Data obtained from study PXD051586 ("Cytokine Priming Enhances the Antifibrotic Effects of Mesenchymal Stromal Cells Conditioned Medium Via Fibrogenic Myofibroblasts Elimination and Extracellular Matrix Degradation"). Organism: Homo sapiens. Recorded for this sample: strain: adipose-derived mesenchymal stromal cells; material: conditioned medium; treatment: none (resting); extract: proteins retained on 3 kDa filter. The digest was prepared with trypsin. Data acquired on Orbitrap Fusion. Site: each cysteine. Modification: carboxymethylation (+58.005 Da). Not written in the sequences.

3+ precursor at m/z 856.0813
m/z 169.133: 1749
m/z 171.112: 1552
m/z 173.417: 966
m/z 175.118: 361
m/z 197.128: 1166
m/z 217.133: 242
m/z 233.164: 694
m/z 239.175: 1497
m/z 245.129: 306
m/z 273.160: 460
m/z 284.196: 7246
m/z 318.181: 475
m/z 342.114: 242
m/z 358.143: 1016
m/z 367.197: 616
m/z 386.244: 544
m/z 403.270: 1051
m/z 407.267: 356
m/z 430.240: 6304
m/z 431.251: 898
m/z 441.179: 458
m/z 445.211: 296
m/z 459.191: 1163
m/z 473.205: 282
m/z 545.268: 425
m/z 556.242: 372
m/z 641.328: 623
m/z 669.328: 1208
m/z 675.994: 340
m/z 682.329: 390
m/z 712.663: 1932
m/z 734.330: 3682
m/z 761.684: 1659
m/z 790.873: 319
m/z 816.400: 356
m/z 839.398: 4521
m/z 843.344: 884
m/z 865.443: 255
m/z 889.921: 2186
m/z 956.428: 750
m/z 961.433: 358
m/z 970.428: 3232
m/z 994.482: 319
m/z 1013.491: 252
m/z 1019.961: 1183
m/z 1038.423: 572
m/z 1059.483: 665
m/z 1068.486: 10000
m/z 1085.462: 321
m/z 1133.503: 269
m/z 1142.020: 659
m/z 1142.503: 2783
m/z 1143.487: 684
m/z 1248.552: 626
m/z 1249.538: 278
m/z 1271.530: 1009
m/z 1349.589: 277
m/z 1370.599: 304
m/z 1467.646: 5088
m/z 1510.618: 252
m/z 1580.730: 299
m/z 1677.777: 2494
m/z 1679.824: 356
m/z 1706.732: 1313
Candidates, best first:
1. GLLFPVCTPLPVEGELCHDPASR: confident, 99%
Modifications: only the fixed ones | Formula: C113H176N28O36S2 | Theoretical neutral mass: 2565.2243 Da | Error: -0.9 ppm | Intensity explained: 80% | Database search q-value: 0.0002 | Source protein: Dickkopf-related protein 3 (DKK3, Q9UBP4) | Species: Homo sapiens
Fragment assignments:
y19^2 1068.486
b3 284.196
y4 430.240
y13 1467.646
y15^2 839.398
y13^2 734.330
y17^2 970.428
y10 1142.503
y15 1677.777
y16^2 889.921
internal PV-CO 169.133
y20^3 761.684
b2 171.112
internal PVCTPL 669.328
y18^2 1019.961
internal PV 197.128
internal PVCT 459.191
internal PVC 358.143
y11 1271.530
y7 843.344
y8 956.428
y19-H2O^2 1059.483
y20^2 1142.020
y5 545.268
y6 682.329
internal PVCTP 556.242
y1 175.118
y17-H2O^2 961.433
internal PLPV 407.267
y9 1085.462
y14^2 790.873
internal FP 245.129
y12 1370.599
y14 1580.730
internal CTPL 473.205
y20-NH3^2 1133.503
internal FP-CO 217.133